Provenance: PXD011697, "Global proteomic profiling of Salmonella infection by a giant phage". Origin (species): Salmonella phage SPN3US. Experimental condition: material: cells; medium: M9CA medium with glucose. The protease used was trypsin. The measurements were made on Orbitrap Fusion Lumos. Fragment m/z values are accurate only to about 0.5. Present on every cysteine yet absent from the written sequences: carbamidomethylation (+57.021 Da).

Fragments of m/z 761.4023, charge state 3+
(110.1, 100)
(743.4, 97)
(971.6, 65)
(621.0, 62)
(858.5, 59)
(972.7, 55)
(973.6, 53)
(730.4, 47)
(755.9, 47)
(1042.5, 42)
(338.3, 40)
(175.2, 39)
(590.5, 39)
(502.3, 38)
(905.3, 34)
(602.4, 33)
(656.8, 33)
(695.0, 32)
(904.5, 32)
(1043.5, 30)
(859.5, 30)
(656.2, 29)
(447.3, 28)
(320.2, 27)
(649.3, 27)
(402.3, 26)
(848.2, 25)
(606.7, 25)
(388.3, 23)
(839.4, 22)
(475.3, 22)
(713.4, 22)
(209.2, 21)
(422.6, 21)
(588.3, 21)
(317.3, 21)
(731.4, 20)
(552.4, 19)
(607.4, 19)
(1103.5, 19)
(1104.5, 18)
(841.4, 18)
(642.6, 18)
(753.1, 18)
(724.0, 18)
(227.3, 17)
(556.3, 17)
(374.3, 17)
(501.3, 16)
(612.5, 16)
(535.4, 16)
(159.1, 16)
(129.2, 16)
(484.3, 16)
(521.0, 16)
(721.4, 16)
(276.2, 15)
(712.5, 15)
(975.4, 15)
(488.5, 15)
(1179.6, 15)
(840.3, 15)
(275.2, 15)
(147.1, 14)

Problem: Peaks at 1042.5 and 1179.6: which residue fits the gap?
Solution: The residue mass of histidine (H) is 137.1, which matches the gap of 137.1.

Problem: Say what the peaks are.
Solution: immonium H at 110.1 | y1 at 175.2 | b3-H2O at 320.2 | b3 at 338.3 | y4 at 402.3 | b4 at 475.3 | y5-NH3 at 484.3 | b8++ at 488.5 | y5 at 501.3 | b9++ at 552.4 | b5 at 588.3 | y11++ at 590.5 | y6 at 602.4 | b10++ at 621.0 | y17+++ at 649.3 | b11++ at 656.2 | y18+++ at 695.0 | y19+++ at 724.0 | y7 at 730.4 | y7 13C at 731.4 | b14++ or y8-NH3 at 841.4 | y15++ at 848.2 | y8 at 858.5 | y8 13C at 859.5 | y16++ at 904.5 | y9 at 971.6 | b8 at 975.4 | y10 at 1042.5 | y10 13C at 1043.5 | b9 at 1103.5 | y11 at 1179.6

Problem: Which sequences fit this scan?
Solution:
  LSHHLQQMQHALQQTVGAVR | 99%

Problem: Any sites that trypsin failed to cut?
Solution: No.

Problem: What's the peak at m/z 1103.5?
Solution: m/z 1103.5, ion b9, the first 9 residues (LSHHLQQMQ), charge 1+.

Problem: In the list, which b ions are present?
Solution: b3, b4, b5, b8, b9, b10 and b11.

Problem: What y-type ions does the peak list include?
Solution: y1, y4, y5, y6, y7, y8, y9, y10, y11, y15, y16, y17, y18 and y19.